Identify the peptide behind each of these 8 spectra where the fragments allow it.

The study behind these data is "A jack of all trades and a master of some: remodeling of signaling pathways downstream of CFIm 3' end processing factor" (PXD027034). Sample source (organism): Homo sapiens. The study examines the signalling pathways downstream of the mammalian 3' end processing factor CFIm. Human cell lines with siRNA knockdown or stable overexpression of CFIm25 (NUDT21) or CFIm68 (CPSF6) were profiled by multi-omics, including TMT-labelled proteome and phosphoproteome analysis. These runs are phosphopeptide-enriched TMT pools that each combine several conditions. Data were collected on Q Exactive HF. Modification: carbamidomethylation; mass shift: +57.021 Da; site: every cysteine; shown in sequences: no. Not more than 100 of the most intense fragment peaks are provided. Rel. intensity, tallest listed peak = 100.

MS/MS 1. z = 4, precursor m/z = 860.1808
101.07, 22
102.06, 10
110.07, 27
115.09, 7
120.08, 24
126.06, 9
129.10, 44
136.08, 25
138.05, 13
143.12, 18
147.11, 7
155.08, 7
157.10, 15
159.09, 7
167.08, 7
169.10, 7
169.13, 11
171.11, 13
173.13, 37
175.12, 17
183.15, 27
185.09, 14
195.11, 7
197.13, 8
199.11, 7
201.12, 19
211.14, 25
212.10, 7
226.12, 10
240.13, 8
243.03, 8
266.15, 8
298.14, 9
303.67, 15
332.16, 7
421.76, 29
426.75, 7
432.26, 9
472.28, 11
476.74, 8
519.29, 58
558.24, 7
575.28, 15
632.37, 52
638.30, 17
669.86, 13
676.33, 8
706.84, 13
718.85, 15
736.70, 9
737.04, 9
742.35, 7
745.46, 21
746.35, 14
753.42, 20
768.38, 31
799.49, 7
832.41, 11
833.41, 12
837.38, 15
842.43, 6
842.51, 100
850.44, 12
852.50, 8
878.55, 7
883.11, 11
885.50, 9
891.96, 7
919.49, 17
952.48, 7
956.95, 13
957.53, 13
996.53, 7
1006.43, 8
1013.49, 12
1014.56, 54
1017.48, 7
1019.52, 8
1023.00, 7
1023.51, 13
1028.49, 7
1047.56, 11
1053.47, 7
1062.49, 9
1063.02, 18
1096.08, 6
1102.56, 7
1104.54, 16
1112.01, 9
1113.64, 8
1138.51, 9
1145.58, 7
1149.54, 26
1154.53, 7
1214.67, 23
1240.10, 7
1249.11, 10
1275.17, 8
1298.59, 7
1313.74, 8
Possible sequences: no reliable match

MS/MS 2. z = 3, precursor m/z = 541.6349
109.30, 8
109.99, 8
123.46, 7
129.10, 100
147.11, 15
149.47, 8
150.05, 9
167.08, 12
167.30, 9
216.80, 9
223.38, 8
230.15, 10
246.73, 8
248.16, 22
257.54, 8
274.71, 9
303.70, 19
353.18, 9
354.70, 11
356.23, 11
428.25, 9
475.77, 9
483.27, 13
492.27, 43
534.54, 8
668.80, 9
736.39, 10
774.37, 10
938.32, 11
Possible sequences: no reliable match

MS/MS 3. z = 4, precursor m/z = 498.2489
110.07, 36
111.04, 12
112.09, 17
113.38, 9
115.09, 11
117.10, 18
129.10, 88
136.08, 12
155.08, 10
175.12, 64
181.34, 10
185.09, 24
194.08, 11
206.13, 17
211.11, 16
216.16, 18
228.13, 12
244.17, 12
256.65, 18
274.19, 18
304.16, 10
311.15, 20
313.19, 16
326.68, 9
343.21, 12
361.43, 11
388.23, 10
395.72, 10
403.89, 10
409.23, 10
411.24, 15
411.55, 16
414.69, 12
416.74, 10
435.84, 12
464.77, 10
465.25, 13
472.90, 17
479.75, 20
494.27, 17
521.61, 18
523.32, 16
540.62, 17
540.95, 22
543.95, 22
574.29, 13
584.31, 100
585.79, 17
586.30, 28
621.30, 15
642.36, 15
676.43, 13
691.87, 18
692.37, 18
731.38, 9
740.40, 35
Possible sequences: no peptide assigned

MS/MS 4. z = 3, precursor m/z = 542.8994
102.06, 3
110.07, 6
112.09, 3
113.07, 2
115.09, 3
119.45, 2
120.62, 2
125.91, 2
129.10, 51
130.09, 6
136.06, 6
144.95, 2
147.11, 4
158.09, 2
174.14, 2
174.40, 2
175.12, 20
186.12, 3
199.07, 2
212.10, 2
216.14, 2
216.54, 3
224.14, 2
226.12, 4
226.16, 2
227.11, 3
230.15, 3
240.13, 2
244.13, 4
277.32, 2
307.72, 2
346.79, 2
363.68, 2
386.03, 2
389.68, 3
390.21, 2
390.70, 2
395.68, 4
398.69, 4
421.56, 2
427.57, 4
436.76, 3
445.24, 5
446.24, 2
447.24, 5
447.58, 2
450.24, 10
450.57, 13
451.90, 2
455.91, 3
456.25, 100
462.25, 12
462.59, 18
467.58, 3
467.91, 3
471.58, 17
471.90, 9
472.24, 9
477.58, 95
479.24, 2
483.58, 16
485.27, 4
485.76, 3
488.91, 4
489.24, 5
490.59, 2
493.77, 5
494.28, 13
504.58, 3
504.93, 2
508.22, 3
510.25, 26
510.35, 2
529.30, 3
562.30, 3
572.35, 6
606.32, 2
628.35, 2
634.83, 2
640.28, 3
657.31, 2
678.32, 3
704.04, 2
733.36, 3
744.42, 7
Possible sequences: unassigned

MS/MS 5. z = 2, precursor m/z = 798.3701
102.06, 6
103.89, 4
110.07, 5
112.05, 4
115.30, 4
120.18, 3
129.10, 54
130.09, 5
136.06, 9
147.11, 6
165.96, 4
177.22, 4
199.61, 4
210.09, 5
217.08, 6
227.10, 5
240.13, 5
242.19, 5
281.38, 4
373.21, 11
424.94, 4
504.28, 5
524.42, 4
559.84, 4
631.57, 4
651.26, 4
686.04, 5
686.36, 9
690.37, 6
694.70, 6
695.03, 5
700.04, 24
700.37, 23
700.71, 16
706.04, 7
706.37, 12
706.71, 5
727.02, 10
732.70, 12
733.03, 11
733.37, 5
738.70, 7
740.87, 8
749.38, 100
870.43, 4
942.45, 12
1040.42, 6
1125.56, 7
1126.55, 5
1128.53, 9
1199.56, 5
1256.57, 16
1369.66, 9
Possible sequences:
- KLGAGEGGEASVS(ph)PEK - 70%
- KLGAGEGGEAS(ph)VSPEK - 25%
The doubt is over which residue is modified.
Species: Homo sapiens
Peak labels under the best match:
147.11: y1
373.21: y3
1040.42: y10
242.19: b2
870.43: b10
129.10: y1-H2O
130.09: y1-NH3
942.45: y10-H3PO4
1128.53: y12-H3PO4
1199.56: y13-H3PO4
1256.57: y14-H3PO4
1369.66: y15-H3PO4
1125.56: b13-H3PO4
749.38: precursor-H3PO4++
102.06: E immonium
1126.55: b13-H3PO4 isotope

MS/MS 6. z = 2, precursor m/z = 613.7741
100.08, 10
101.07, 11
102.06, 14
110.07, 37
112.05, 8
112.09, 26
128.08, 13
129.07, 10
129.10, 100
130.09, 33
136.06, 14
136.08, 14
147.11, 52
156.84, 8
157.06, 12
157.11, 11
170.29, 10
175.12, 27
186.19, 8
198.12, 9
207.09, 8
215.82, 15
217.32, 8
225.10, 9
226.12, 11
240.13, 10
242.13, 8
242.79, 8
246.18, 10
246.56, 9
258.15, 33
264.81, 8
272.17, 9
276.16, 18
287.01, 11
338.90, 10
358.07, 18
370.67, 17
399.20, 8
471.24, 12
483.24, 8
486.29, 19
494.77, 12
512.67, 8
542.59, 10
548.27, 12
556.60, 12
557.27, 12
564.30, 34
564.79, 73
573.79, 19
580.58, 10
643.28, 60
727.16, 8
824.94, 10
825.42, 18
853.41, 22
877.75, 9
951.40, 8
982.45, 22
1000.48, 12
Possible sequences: unidentified

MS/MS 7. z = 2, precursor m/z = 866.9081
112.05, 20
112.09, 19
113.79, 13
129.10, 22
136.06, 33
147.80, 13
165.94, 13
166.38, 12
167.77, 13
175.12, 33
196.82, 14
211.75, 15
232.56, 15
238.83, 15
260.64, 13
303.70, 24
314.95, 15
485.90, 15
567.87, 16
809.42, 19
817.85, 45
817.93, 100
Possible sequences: unassigned

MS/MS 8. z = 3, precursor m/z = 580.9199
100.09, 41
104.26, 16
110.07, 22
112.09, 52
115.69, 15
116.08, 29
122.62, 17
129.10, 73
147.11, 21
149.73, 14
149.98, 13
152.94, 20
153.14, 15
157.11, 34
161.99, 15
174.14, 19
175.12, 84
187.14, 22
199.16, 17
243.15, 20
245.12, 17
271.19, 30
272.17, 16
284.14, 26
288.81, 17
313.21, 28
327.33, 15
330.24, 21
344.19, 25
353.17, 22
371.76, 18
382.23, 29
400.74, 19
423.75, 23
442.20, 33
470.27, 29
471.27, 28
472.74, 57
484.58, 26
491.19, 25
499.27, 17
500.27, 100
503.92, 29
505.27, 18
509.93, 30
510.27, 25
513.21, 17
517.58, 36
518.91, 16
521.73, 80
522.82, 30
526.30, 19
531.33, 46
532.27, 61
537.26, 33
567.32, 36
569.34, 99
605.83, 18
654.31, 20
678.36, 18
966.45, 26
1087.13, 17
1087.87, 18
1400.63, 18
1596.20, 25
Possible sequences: no reliable match